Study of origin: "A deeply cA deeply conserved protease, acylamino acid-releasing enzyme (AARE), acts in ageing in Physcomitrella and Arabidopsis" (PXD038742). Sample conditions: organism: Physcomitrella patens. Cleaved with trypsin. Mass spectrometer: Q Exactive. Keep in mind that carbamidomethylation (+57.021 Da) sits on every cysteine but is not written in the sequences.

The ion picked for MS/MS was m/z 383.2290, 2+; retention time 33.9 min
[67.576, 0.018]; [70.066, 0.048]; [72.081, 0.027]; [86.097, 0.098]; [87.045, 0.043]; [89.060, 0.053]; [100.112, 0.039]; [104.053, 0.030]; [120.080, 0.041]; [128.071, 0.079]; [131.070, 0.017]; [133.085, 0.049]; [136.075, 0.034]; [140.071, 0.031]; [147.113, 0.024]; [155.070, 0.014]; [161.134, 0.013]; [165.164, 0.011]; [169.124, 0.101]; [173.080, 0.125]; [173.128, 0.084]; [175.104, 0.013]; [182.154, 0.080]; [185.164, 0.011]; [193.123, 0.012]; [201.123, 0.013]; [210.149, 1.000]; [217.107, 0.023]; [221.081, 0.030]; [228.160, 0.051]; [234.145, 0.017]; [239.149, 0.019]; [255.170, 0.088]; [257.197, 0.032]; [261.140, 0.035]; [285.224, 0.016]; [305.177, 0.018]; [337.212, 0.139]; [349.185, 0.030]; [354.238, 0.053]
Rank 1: SLIFASK - 90%
Modified residues: none; Molecular formula: C36H60N8O10; Monoisotopic mass: 764.4432 Da; Neutral mass: 764.443 Da
Assigned peaks: [(86.097, "L/I immonium"), (120.080, "F immonium"), (147.113, "y1"), (173.128, "a2"), (201.123, "b2"), (234.145, "y2"), (305.177, "y3")]